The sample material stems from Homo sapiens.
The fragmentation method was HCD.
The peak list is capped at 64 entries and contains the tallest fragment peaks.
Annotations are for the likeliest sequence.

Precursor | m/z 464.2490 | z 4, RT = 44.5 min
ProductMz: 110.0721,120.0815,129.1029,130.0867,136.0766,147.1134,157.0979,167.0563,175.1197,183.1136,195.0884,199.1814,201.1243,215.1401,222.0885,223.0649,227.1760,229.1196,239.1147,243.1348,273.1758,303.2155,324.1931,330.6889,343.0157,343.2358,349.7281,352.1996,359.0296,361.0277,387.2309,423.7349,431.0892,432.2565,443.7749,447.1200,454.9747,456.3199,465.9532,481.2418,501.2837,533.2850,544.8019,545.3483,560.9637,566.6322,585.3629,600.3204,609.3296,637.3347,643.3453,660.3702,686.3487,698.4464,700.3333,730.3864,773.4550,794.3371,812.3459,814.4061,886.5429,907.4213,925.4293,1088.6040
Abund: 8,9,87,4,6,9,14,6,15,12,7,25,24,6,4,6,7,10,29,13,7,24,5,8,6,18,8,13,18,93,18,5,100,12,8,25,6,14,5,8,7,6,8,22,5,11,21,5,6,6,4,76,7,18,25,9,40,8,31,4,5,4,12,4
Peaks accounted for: imm. H = 110.0721 | a2 = 129.1029 | b2 = 157.0979 | y1 = 175.1197 | y4++ = 273.1758 | y2 = 303.2155 | y5++ = 330.6889 | internal THL = 352.1996 | y6++ = 387.2309 | y3 = 432.2565 | y7++ = 443.7749 | internal THLE = 481.2418 | y8++ = 501.2837 | y9++ = 544.8019 | y4 = 545.3483 | y14+++ = 566.6322 | y10-H2O++ = 600.3204 | y10++ = 609.3296 | b6 = 637.3347 | y5-NH3 = 643.3453 | y5 = 660.3702 | y12++ = 730.3864 | y6 = 773.4550 | y7 = 886.5429 | y9 = 1088.6040
Putative peptide: GVTHLEESDIIDLEKR 99%
Formula: C79H132N22O29
Monoisotopic mass: 1852.9531 Da
Intensity explained: 41%
Organism: Homo sapiens
Observed mass: 1852.967 Da
Order not fixed by the main ion series: G1-V2, T3-H4, L5-E6